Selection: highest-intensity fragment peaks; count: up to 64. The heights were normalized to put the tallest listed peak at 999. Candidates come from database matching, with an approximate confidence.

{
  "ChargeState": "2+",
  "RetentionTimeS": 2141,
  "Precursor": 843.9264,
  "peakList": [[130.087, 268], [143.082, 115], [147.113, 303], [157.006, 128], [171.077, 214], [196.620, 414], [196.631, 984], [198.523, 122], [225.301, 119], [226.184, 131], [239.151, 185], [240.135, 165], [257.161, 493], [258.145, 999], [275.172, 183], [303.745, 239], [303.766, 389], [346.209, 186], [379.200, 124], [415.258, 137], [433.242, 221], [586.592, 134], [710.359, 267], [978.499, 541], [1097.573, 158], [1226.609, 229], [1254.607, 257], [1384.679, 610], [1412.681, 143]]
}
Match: AATSRYTLNFESAQK
Confidence in the match: 90%
Calculated monoisotopic mass: 1685.8373 Da; Bond coverage: 6 of 14; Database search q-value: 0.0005; From protein: Versican core protein (VCAN, A0A5F5PVK6); Location: 157-171; Neutral mass: 1685.838 Da; Residues the ladder does not order: T3-N9, F10-E11
Annotated peaks: 130.087 is y(1)-NH3, 143.082 is b(2), 147.113 is y(1), 257.161 is y(2)-H2O, 258.145 is y(2)-NH3, 275.172 is y(2), 346.209 is y(3), 433.242 is y(4), 978.499 is b(9), 1226.609 is a(11), 1254.607 is b(11), 1384.679 is a(13), 1412.681 is b(13)

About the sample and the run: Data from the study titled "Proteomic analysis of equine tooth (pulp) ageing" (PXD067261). Derived from Equus caballus. Sample details: material: dental pulp of cheek tooth; extract: guanidine hydrochloride extract. Protein digestion was performed with trypsin. Mass spectrometer used: Q Exactive HF.